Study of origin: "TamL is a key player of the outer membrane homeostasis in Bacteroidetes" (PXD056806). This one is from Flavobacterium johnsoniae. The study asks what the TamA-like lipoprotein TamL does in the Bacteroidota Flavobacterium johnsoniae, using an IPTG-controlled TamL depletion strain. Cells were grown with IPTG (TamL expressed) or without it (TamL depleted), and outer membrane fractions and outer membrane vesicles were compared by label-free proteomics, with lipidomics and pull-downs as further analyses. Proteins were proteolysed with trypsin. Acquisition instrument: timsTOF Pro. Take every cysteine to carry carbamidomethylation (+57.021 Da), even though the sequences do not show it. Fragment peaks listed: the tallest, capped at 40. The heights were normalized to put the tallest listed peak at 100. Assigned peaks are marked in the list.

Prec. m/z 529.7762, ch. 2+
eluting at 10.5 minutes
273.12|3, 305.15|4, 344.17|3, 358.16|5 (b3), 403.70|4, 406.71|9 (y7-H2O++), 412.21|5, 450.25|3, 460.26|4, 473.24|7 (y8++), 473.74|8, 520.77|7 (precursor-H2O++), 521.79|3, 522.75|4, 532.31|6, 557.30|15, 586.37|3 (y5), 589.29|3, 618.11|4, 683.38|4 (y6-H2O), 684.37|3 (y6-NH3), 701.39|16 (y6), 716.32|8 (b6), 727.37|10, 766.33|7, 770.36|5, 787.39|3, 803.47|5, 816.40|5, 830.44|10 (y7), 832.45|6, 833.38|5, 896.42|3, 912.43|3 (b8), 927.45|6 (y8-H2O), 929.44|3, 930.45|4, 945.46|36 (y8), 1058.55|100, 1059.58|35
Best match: IDEDSRVPK
Reliability: almost certain
Precursor mass error: -2.4 ppm
Intensity explained: 31%
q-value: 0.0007